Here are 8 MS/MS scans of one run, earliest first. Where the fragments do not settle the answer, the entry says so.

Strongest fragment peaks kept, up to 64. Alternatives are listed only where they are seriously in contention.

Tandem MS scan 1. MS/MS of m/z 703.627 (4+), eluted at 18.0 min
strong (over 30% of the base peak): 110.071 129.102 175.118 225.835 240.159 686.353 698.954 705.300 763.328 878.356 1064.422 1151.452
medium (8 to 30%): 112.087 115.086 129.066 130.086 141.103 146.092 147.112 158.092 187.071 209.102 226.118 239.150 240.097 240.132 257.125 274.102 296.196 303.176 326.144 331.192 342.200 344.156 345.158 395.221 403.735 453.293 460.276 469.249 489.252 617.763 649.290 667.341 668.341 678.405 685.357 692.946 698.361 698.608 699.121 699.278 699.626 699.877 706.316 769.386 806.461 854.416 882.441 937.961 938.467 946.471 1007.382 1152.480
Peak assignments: 147.112 is y1+ | 469.249 is y4+ | 854.416 is y7+ | 882.441 is y15++ | 946.471 is y16++ | 453.293 is b4+ | 678.405 is b6+ | 806.461 is b7+ | 403.735 is b7++ | 460.276 is b8++ | 129.102 is y1-H2O+ | 130.086 is y1-NH3+ | 937.961 is y16-NH3++ | 331.192 is b6-NH3++ | 395.221 is b7-NH3++ | 699.121 is p-NH3++++ | 110.071 is H immonium | 112.087 is R-NH3 immonium | 938.467 is y16-NH3++ isotope
Proposed peptide: KRPAPQQIQQVQQQAVQNRN(deam)HNAK with an M+1 precursor, 0.40; KRPAPQQIQQVQQQAVQN(deam)RNHNAK with an M+1 precursor, 0.25; KRPAPQQIQQVQQQAVQNRNHN(deam)AK with an M+1 precursor, 0.10
Precursor neutral mass: 2810.479 Da (M+1 peak)

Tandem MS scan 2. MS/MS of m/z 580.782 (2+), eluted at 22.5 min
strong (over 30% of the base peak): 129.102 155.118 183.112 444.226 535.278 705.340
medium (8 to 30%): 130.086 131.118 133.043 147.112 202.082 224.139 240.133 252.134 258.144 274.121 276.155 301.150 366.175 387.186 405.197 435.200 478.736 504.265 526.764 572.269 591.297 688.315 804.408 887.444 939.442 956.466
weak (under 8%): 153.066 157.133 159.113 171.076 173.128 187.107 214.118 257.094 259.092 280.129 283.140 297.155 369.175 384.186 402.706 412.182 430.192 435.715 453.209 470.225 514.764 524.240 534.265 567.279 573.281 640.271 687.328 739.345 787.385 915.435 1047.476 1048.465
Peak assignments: 147.112 is y1+ | 276.155 is y2+ | 405.197 is y3+ | 504.265 is y4+ | 591.297 is y5+ | 705.340 is y6+ | 804.408 is y7+ | 402.706 is y7++ | 887.444 is y8+ | 444.226 is y8++ | 1047.476 is y9+ | 524.240 is y9++ | 274.121 is b2+ | 129.102 is y1-H2O+ | 130.086 is y1-NH3+ | 258.144 is y2-H2O+ | 387.186 is y3-H2O+ | 573.281 is y5-H2O+ | 687.328 is y6-H2O+ | 688.315 is y6-NH3+ | 787.385 is y7-NH3+ | 435.715 is y8-NH3++ | 640.271 is b6-NH3+ | 739.345 is b7-NH3+ | 572.269 is p-NH3++ | 155.118 is internal-T(-h2o)V-CO | 159.113 is internal-SV-CO | 183.112 is internal-T(-h2o)V | 187.107 is internal-SV | 202.082 is internal-NS | 214.118 is internal-VN | 259.092 is internal-EE | 283.140 is internal-VNS-H2O | 297.155 is internal-T(-h2o)VN | 301.150 is internal-VNS | 384.186 is internal-T(-h2o)VNS | 430.192 is internal-NSVE | 133.043 is C(cam) immonium
Proposed peptide: LC(cam)T(-h2o)VNSVEEK, 0.90
Precursor neutral mass: 1159.549 Da

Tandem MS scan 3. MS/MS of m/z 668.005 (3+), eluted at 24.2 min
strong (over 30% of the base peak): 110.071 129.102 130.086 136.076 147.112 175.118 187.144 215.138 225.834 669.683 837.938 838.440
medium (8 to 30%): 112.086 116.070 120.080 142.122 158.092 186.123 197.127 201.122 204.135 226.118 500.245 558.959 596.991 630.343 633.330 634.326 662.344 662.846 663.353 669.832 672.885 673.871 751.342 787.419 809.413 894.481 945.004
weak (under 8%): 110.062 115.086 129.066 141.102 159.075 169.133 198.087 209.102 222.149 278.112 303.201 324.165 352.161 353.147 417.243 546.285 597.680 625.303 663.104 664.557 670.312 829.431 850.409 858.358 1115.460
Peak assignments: 147.112 is y1+ | 303.201 is y3+ | 500.245 is b4+ | 858.358 is b8+ | 751.342 is b14++ | 850.409 is b16++ | 129.102 is y1-H2O+ | 130.086 is y1-NH3+ | 120.080 is b2-NH3++ | 110.071 is H immonium | 112.086 is R-NH3 immonium
Proposed peptide: RVEDSSSN(-nh3)GQAHIHVVGVK, 0.30
Precursor neutral mass: 2000.993 Da

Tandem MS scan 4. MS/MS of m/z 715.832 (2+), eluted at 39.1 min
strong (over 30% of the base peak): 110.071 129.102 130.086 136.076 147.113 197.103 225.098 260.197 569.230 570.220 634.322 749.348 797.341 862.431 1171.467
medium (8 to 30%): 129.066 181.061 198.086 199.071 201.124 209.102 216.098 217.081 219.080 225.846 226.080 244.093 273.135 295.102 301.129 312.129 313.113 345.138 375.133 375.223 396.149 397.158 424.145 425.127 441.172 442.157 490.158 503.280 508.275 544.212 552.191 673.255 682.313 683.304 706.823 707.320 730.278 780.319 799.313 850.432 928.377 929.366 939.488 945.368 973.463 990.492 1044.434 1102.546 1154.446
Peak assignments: 147.113 is y1+ | 260.197 is y2+ | 375.223 is y3+ | 503.280 is y4+ | 634.322 is y5+ | 749.348 is y6+ | 862.431 is y7+ | 990.492 is y8+ | 312.129 is b3+ | 441.172 is b4+ | 569.230 is b5+ | 682.313 is b6+ | 797.341 is b7+ | 928.377 is b8+ | 1171.467 is b10+ | 129.102 is y1-H2O+ | 130.086 is y1-NH3+ | 973.463 is y8-NH3+ | 225.098 is b2-H2O+ | 226.080 is b2-NH3+ | 295.102 is b3-NH3+ | 424.145 is b4-NH3+ | 780.319 is b7-NH3+ | 1154.446 is b10-NH3+ | 706.823 is p-H2O++ | 707.320 is p-NH3++ | 181.061 is internal-S(-h2o)E-H2O | 199.071 is internal-S(-h2o)E | 216.098 is internal-QD-CO | 244.093 is internal-QD | 313.113 is internal-NS(-h2o)E | 375.133 is internal-DMQ | 490.158 is internal-DMQD
Proposed peptide: QNS(-h2o)EQIDMQDIK, 0.45; QNSE(-h2o)QIDMQDIK, 0.45
The site of the modification is ambiguous.
Precursor neutral mass: 1429.649 Da

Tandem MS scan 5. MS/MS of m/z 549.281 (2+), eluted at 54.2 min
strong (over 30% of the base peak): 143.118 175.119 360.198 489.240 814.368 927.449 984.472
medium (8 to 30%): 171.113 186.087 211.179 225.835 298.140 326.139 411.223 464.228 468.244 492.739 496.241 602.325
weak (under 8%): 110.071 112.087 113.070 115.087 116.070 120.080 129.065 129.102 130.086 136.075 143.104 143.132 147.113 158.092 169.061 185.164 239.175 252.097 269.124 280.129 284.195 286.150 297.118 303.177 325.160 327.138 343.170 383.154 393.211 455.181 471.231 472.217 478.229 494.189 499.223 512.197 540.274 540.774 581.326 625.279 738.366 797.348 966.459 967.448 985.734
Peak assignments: 175.119 is y1+ | 303.177 is y2+ | 360.198 is y3+ | 489.240 is y4+ | 602.325 is y5+ | 814.368 is y7+ | 927.449 is y8+ | 464.228 is y8++ | 984.472 is y9+ | 492.739 is y9++ | 171.113 is b2+ | 284.195 is b3+ | 496.241 is b5+ | 738.366 is b7+ | 158.092 is y1-NH3+ | 286.150 is y2-NH3+ | 343.170 is y3-NH3+ | 471.231 is y4-H2O+ | 472.217 is y4-NH3+ | 966.459 is y9-H2O+ | 967.448 is y9-NH3+ | 478.229 is b5-H2O+ | 143.118 is a2+ | 468.244 is a5+ | 540.274 is p-H2O++ | 540.774 is p-NH3++ | 186.087 is internal-GQ | 383.154 is internal-GIN(-nh3)D | 112.087 is R-NH3 immonium
Proposed peptide: LGIN(-nh3)DIEGQR, 0.75
Precursor neutral mass: 1096.547 Da

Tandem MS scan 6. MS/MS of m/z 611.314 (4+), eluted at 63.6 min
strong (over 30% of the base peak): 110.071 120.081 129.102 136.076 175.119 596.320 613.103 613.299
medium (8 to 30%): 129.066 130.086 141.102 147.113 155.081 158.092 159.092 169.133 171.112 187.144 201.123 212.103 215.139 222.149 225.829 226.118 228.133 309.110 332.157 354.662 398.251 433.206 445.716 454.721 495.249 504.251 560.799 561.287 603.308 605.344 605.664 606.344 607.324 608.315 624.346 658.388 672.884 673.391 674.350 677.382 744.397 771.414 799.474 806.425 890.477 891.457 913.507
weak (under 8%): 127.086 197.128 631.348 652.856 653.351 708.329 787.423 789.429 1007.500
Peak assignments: 147.113 is y1+ | 606.344 is y6+ | 677.382 is y7+ | 806.425 is y8+ | 354.662 is b5++ | 454.721 is b7++ | 1007.500 is b8+ | 504.251 is b8++ | 560.799 is b9++ | 596.320 is b10++ | 652.856 is b11++ | 129.102 is y1-H2O+ | 130.086 is y1-NH3+ | 201.123 is y2-NH3+ | 445.716 is b7-H2O++ | 495.249 is b8-H2O++ | 110.071 is H immonium
Proposed peptide: RH(cam)ENNLSVLAISNMEASSTLAK, 0.20; (cam)-RHENNLSVLAISNMEASSTLAK, 0.10; RHE(cam)NNLSVLAISNMEASSTLAK, 0.05
The site of the modification is ambiguous.
Precursor neutral mass: 2441.227 Da

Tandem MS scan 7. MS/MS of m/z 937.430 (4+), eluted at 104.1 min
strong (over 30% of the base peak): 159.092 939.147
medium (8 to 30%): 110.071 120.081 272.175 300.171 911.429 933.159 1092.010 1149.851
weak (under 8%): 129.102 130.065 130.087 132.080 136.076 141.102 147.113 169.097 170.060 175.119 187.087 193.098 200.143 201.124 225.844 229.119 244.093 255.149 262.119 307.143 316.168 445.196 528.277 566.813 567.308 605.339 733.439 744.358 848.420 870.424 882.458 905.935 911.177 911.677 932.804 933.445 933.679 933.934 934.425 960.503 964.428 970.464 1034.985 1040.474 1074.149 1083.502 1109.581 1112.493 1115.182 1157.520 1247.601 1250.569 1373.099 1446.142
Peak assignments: 175.119 is y1+ | 605.339 is y5+ | 733.439 is y6+ | 566.813 is y9++ | 848.420 is y13++ | 905.935 is y14++ | 970.464 is y15++ | 1034.985 is y16++ | 1092.010 is y17++ | 1157.520 is y18++ | 1250.569 is y19++ | 1149.851 is y27+++ | 300.171 is b2+ | 528.277 is b4+ | 744.358 is b6+ | 1247.601 is b10+ | 1083.502 is y17-NH3++ | 272.175 is a2+ | 933.159 is p-NH3++++ | 445.196 is internal-LDTD | 120.081 is F immonium | 136.076 is Y immonium | 159.092 is W immonium
Proposed peptide: WILDTDIFNEWMNEEDYE(cam)VDENRKPVSFR, 0.35; WILDTDIFNEWMNEEDYEVD(cam)ENRKPVSFR, 0.30
The site of the modification is ambiguous.
Precursor neutral mass: 3745.691 Da

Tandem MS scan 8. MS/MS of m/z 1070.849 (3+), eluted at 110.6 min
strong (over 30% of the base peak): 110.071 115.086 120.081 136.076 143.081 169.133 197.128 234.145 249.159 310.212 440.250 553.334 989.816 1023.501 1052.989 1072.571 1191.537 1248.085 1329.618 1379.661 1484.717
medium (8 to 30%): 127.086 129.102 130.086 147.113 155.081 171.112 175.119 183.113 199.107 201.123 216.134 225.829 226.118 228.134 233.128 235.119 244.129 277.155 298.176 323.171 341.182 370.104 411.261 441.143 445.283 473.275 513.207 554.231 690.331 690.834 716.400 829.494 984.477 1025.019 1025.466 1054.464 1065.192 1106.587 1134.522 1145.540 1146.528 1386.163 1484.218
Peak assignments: 147.113 is y1+ | 234.145 is y2+ | 1145.540 is y10+ | 1379.661 is y12+ | 690.331 is y12++ | 1052.989 is y19++ | 1134.522 is y20++ | 1191.537 is y21++ | 1248.085 is y22++ | 1329.618 is y23++ | 1386.163 is y24++ | 1484.218 is y26++ | 989.816 is y26+++ | 1023.501 is y27+++ | 143.081 is b1+ | 244.129 is b2+ | 341.182 is b3+ | 440.250 is b4+ | 553.334 is b5+ | 716.400 is b6+ | 1106.587 is b9+ | 129.102 is y1-H2O+ | 130.086 is y1-NH3+ | 226.118 is b2-H2O+ | 323.171 is b3-H2O+ | 115.086 is a1+ | 216.134 is a2+ | 127.086 is internal-GP-CO | 155.081 is internal-GP | 169.133 is internal-PV-CO | 171.112 is internal-TP-CO | 183.113 is internal-IS-H2O | 197.128 is internal-PV | 199.107 is internal-TP | 201.123 is internal-IS | 228.134 is internal-LN | 235.119 is internal-PH | 249.159 is internal-LY-CO | 277.155 is internal-LY | 298.176 is internal-TPV | 310.212 is internal-PVL | 411.261 is internal-TPVL | 473.275 is internal-PVLY | 513.207 is internal-PHYD | 110.071 is H immonium | 120.081 is F immonium | 136.076 is Y immonium | 690.834 is y12++ isotope | 1484.717 is y26++ isotope
Proposed peptide: (carb)-VTPVLYLNYGPYSSYAPHYDSTFANISK, 0.40
Precursor neutral mass: 3209.525 Da

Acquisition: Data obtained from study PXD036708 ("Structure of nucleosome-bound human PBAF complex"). Origin (species): Homo sapiens. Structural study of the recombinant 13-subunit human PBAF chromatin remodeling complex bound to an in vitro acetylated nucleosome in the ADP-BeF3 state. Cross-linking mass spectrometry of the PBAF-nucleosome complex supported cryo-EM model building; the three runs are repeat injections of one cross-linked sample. The sample: strain: Expi293F; material: purified recombinant PBAF complex bound to acetylated nucleosome; treatment: DSS cross-linking with ADP-BeF3. Cleavage enzyme: trypsin. Instrument: Q Exactive; fragmentation: HCD.